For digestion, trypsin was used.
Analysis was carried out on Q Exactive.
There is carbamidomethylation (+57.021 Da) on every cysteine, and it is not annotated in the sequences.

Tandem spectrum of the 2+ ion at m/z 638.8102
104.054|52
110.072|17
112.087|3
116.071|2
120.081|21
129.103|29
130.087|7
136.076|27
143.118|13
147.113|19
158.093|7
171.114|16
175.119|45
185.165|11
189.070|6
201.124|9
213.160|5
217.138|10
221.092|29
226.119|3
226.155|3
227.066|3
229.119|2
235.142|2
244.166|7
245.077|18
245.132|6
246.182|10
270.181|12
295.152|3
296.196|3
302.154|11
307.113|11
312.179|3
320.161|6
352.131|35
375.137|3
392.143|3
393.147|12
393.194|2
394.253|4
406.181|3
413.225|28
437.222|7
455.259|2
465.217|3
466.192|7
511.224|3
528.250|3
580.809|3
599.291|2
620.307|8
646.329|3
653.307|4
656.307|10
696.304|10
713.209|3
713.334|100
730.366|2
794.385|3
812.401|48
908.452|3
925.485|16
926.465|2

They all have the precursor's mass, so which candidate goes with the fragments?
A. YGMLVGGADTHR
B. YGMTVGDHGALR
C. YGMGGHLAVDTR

A, that is, YGMLVGGADTHR. Number of matched b and y ions: 12 for A, 4 for B and 4 for C.

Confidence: 0.99
Labelled peaks: imm M at 104.054 | imm H at 110.072 | imm R-NH3 at 112.087 | imm Y at 136.076 | y1-NH3 at 158.093 | y1 at 175.119 | int. LV-CO at 185.165 | int. GM at 189.070 | int. LV at 213.160 | int. ML-CO at 217.138 | b2 at 221.092 | int. ML at 245.132 | int. LVG at 270.181 | y2-NH3 at 295.152 | int. GML at 302.154 | y2 at 312.179 | b3 at 352.131 | y3 at 413.225 | a4 at 437.222 | b4 at 465.217 | y4-NH3 at 511.224 | y4 at 528.250 | y5 at 599.291 | y6 at 656.307 | y7-NH3 at 696.304 | y7 at 713.334 | y8-H2O at 794.385 | y8 at 812.401 | y9-NH3 at 908.452 | y9 at 925.485